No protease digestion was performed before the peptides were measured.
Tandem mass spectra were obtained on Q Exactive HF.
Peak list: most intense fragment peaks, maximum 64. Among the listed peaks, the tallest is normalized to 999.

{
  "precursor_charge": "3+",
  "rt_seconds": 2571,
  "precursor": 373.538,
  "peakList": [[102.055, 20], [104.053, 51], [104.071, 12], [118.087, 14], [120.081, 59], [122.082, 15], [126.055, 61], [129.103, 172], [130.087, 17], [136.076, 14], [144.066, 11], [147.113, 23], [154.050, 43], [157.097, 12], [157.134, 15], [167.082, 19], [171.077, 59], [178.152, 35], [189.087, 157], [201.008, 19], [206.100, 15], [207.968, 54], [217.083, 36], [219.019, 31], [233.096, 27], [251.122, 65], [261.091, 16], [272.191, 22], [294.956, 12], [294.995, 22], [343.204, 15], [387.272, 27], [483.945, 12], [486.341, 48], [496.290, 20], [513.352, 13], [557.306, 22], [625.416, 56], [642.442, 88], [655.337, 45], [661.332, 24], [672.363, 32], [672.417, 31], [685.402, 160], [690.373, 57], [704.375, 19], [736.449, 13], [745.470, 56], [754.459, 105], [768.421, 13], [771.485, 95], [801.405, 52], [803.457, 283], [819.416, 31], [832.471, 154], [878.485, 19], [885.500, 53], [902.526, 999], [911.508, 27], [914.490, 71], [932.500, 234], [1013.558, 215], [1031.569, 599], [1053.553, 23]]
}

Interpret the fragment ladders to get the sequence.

The 3+ precursor ion, m/z 373.538, has neutral mass 1117.592 Da.

y ions, from the C-terminus, starting at water plus a proton (19.018):
y1 118.087: +99.069 = V
y3 387.272: +269.185 = possibly L/I + R (order not shown)
y4 486.341: +99.069 = V
y5 642.442: +156.101 = R
y6 771.485: +129.043 = E
y7 902.526: +131.041 = M
y8 1031.569: +129.043 = E
From the last y ion up to MH+: 87.03 = S

Together the steps give SEMERV<gap 269.185>V, with each open stretch written as its mass.

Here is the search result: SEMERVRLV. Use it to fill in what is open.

RL weighs 269.185, for the gap of 269.185.
Peptide mass: 1117.591 Da (calculated).

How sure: 0.99
Peak annotations: E immonium (102.055) | M immonium (104.053) | y1+ (118.087) | a2+ (189.087) | b2+ (217.083) | internal-EM-CO (233.096) | internal-EM (261.091) | y3+ (387.272) | y4+ (486.341) | y5-NH3+ (625.416) | y5+ (642.442) | y6-NH3+ (754.459) | y6+ (771.485) | y7-NH3+ (885.500) | y7+ (902.526) | y8-H2O+ (1013.558) | y8+ (1031.569)